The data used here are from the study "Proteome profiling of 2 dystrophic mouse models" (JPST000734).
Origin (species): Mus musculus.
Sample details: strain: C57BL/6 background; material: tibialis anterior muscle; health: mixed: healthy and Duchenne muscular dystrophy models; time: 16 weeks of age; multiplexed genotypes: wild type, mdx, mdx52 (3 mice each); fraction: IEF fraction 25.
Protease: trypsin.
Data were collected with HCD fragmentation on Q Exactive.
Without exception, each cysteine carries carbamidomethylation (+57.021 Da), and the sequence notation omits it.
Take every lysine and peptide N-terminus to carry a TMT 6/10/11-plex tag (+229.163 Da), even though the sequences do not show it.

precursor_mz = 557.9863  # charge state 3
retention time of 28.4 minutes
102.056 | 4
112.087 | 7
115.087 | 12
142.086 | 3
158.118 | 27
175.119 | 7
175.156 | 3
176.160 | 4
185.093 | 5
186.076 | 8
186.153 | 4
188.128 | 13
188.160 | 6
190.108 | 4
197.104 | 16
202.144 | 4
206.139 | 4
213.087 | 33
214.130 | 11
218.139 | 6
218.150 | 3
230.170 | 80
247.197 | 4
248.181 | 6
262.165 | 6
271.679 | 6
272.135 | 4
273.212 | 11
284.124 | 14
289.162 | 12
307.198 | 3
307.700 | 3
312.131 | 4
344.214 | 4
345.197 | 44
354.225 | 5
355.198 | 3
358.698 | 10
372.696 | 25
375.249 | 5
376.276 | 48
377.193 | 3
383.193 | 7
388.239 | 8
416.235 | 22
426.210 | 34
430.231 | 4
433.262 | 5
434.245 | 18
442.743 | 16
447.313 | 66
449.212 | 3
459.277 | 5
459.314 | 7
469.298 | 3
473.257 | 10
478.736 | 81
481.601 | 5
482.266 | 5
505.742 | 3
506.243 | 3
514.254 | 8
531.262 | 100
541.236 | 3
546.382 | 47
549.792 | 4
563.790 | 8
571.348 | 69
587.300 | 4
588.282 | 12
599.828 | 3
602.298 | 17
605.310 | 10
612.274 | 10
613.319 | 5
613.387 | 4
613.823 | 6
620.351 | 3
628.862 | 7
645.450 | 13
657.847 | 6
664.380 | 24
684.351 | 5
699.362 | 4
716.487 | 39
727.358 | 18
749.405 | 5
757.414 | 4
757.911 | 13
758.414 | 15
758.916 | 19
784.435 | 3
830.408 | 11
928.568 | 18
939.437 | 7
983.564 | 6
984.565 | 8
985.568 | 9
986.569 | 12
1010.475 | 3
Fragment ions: 112.087 (imm(R-NH3)), 185.093 (internal-PD-CO), 213.087 (internal-PD), 214.130 (internal-GR), 230.170 (tag ion), 284.124 (internal-PDA), 345.197 (b1), 372.696 (b5++), 376.276 (y1), 383.193 (internal-PDAV), 388.239 (a2), 416.235 (b2), 426.210 (internal-N(deam)GRP), 447.313 (y2), 478.736 (b7++), 505.742 (b8-NH3++), 506.243 (b8-NH3++ isotope), 514.254 (b8++), 531.262 (b3), 546.382 (y3), 563.790 (b9++), 571.348 (y9++), 588.282 (b4), 613.319 (b10++), 613.823 (b10++ isotope), 620.351 (y10-NH3++), 628.862 (y10++), 645.450 (y4), 664.380 (y11++), 716.487 (y5), 727.358 (b5-NH3), 928.568 (y7), 939.437 (b7-NH3), 1010.475 (b8-NH3)
Putative IDs: {"DAN(deam)GRPDAVVAK": "99%"}
Elemental formula: C66[13C]8H124N18[15N]2O23 | Error: +0.8 ppm | Measured neutral mass: 1670.937 Da | Order not fixed by the main ion series: P6-D7